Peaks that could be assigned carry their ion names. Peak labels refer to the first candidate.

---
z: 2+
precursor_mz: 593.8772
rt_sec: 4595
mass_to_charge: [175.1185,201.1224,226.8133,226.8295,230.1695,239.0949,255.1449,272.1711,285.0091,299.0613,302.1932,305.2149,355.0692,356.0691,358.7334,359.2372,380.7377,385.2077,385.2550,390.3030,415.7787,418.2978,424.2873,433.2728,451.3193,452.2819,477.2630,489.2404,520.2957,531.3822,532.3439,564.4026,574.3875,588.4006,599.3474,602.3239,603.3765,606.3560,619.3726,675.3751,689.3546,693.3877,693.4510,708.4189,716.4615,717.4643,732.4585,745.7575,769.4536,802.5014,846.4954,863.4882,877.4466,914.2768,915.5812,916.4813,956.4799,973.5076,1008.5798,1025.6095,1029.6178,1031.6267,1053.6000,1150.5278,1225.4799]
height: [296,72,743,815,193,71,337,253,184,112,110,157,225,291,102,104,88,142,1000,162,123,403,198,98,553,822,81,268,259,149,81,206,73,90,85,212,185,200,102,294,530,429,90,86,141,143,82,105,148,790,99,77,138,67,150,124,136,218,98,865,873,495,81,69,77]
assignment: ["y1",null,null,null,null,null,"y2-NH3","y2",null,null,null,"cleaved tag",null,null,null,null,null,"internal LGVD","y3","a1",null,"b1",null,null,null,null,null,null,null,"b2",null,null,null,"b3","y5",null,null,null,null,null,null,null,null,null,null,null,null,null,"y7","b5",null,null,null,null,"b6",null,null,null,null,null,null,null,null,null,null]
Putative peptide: [+304.2071]-ILGVDLPR - uncertain, 50%; or [+304.2071]-LLGVDLPR - uncertain, 50%
These differ only by I and L, which have the same mass.
Precursor neutral mass: 1185.740 Da
Probable second peptide in the scan: [+304.2071]-FPGSLGNLSINAER, charge 3, m/z 593.66; its peaks: 489.24 y4, 602.32 y5, 606.36 b3, 689.35 y6, 693.39 b4, 863.49 b6, 916.48 y8, 973.51 y9

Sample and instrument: The sample analysed here came from Bdellovibrio bacteriovorus HD100. Digestion: trypsin. The mass spectrometer used for acquisition was Orbitrap Fusion Lumos.